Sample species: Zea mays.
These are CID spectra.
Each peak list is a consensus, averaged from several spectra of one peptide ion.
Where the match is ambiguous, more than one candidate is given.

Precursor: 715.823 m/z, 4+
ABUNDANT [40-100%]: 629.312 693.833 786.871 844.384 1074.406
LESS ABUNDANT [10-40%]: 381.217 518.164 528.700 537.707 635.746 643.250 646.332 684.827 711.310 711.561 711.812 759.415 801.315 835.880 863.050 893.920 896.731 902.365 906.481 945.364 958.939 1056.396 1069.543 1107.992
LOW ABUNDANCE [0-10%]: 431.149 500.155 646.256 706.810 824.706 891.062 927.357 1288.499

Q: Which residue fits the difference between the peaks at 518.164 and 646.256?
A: The observed gap, 128.092, agrees with the residue mass of lysine (K), 128.095.

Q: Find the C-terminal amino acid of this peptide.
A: K = lysine.

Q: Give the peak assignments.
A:
844.384,y13^2+
693.833,y11^2+
1074.406,b10
786.871,y12^2+
629.312,y10^2+
896.731,y22^3+
906.481,y7
893.920,y14^2+
711.561,precursor-NH3^4+
711.812,precursor-NH3^4+ iso1
759.415,y6
711.310,precursor-H2O^4+
863.050,y21^3+
646.332,y5
1056.396,b10-H2O
945.364,b9
528.700,b10-H2O^2+
1069.543,y8
684.827,y11-H2O^2+
643.250,int(PSDEVD)
381.217,y3
635.746,b12-H2O^2+
537.707,b10^2+
518.164,b5
824.706,y20^3+
1288.499,b12
646.256,b6
500.155,b5-H2O
431.149,int(DWE)
927.357,b9-H2O

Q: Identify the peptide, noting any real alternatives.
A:
1. GDTDEKPSDEVDWESTYFIQHHPK [confident]

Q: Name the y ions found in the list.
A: y3, y5, y6, y7, y8, y10, y11, y12, y13, y14, y20, y21 and y22.